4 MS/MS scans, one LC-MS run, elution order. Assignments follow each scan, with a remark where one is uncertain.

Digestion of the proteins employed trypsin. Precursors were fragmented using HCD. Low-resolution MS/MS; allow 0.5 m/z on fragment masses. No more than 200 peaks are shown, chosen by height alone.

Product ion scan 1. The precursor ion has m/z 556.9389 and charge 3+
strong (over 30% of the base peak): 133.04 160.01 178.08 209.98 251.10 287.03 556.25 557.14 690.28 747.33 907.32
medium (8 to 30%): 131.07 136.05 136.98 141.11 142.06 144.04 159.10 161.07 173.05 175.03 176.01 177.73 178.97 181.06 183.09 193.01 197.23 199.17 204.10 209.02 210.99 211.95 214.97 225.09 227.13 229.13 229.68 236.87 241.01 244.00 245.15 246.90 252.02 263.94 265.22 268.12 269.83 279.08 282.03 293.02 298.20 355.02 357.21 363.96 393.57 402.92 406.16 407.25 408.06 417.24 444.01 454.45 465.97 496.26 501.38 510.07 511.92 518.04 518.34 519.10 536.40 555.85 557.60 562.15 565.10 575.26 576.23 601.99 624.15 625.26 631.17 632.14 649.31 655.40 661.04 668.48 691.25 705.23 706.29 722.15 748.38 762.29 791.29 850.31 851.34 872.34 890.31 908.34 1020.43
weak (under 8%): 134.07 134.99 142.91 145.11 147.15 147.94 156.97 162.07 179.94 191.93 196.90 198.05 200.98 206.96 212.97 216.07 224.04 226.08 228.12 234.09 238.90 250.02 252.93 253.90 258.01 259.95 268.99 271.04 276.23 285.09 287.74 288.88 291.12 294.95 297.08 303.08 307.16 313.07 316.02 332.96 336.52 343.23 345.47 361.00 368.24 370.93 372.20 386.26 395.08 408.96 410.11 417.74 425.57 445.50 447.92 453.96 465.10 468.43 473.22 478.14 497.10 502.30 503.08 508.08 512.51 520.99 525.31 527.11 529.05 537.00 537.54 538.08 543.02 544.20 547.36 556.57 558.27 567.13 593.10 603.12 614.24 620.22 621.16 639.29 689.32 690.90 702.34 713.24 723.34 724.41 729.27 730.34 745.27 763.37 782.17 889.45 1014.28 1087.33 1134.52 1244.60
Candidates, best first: unassigned
Observed mass: 1667.795 Da

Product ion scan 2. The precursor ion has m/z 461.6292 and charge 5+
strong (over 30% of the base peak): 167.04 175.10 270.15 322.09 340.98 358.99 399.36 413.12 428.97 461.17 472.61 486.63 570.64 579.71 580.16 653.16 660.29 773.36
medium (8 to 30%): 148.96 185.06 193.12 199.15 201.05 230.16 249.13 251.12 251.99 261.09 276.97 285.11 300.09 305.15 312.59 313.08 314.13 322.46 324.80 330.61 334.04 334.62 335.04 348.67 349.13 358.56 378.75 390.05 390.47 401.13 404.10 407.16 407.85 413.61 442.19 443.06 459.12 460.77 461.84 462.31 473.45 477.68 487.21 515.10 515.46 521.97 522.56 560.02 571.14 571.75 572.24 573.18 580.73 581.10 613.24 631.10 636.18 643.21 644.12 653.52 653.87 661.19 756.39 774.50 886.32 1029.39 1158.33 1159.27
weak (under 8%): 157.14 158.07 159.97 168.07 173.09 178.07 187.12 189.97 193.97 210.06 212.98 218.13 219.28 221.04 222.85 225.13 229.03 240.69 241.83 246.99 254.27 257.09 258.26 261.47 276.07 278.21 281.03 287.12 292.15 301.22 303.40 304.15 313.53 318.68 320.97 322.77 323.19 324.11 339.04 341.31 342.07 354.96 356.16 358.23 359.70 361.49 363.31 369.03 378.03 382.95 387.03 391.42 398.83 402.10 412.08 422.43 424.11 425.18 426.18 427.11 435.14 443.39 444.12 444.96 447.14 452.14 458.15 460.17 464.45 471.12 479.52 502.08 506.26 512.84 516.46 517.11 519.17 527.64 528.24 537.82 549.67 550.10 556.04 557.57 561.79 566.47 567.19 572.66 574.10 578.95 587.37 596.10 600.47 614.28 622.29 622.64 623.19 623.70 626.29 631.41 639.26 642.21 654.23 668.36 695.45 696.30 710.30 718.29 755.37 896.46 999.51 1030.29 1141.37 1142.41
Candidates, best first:
  FETDREH[Carbamidomethyl]FADLLLSNHFR [speculative]
  [Carbamidomethyl]-FETDREHFADLLLSNHFR [speculative]
  FE[Carbamidomethyl]TDREHFADLLLSNHFR [speculative]
  FETDRE[Carbamidomethyl]HFADLLLSNHFR [speculative]
Observed mass: 2303.110 Da
Assigned peaks (first sequence): 175.10 [y1] | 322.09 [y2] | 459.12 [y3] | 230.16 [y3²⁺] | 573.18 [y4] | 660.29 [y5] | 330.61 [y5²⁺] | 773.36 [y6] | 886.32 [y7] | 999.51 [y8] | 486.63 [b7²⁺] | 653.16 [b10²⁺] | 305.15 [y2-NH3] | 442.19 [y3-NH3] | 756.39 [y6-NH3] | 249.13 [a2] | 460.17 [y3+i] | 574.10 [y4+i] | 661.19 [y5+i] | 774.50 [y6+i]

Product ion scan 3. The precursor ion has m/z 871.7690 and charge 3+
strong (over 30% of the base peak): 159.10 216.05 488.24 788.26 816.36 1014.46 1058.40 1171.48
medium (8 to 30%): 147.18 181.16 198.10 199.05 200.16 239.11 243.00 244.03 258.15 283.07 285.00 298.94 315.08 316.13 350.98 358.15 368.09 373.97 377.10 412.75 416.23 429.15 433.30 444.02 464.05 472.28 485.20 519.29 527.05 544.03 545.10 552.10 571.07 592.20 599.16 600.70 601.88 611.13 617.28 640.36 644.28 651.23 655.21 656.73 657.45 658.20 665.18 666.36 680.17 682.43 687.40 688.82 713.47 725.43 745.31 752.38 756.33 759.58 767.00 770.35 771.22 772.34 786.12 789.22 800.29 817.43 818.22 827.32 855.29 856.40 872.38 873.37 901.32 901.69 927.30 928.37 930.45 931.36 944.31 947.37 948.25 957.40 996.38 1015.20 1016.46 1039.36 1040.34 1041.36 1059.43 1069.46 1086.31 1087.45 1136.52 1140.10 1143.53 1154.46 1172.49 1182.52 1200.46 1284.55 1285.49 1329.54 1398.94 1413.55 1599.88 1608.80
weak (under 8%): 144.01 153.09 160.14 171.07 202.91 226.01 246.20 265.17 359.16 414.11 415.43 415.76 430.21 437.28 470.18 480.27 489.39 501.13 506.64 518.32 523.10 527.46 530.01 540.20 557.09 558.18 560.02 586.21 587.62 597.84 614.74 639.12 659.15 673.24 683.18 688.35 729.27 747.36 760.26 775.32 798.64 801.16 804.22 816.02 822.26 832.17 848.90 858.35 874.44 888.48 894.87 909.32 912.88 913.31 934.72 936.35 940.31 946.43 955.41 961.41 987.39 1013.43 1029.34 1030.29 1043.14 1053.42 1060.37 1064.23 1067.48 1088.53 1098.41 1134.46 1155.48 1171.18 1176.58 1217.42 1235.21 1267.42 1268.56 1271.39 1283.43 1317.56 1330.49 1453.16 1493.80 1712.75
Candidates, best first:
  [Carbamidomethyl]-SVDGKEDLIWELLNQAQEHFGK [tentative]
Observed mass: 2612.285 Da
Assigned peaks: 350.98 [y3] | 488.24 [y4] | 617.28 [y5] | 745.31 [y6] | 816.36 [y7] | 944.31 [y8] | 1058.40 [y9] | 1171.48 [y10] | 586.21 [y10²⁺] | 1284.55 [y11] | 1413.55 [y12] | 800.29 [y13²⁺] | 1712.75 [y14] | 1235.21 [y21²⁺] | 244.03 [b2] | 673.24 [b6] | 788.26 [b7] | 901.32 [b8] | 1014.46 [b9] | 1200.46 [b10] | 600.70 [b10²⁺] | 1329.54 [b11] | 665.18 [b11²⁺] | 470.18 [y4-H2O] | 599.16 [y5-H2O] | 927.30 [y8-NH3] | 1041.36 [y9-NH3] | 1154.46 [y10-NH3] | 226.01 [b2-H2O] | 655.21 [b6-H2O] | 771.22 [b7-NH3] | 996.38 [b9-H2O] | 1182.52 [b10-H2O] | 216.05 [a2] | 159.10 [immonium W] | 489.39 [y4+i] | 772.34 [b7-NH3+i] | 789.22 [b7+i] | 817.43 [y7+i] | 928.37 [y8-NH3+i] | 1059.43 [y9+i] | 1155.48 [y10-NH3+i] | 1172.49 [y10+i] | 1330.49 [b11+i]

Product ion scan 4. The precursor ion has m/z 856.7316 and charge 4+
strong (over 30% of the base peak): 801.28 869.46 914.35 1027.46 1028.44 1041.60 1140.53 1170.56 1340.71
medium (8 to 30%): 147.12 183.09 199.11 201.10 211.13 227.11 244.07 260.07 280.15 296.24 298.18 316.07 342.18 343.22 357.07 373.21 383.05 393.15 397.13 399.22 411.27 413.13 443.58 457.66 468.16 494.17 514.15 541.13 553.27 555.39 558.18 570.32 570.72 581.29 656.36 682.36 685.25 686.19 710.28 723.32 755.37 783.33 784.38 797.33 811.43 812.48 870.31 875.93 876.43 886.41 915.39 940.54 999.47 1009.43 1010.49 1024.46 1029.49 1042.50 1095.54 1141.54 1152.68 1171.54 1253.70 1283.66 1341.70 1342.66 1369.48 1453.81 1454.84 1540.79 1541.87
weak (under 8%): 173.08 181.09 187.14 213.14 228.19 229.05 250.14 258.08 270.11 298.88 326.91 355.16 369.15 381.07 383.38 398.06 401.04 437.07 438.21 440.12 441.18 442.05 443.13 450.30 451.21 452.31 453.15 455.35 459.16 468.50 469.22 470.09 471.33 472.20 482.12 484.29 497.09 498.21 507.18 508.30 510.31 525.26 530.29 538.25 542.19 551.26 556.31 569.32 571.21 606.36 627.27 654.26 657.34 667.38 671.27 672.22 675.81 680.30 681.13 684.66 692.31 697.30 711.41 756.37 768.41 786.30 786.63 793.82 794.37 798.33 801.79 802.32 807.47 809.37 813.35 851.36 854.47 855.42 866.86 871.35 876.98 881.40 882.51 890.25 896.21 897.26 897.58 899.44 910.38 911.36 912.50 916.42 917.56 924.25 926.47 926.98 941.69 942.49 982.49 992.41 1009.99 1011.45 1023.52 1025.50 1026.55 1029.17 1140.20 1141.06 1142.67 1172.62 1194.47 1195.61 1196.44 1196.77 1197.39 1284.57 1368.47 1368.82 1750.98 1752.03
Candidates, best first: no confident match
Observed mass: 3422.897 Da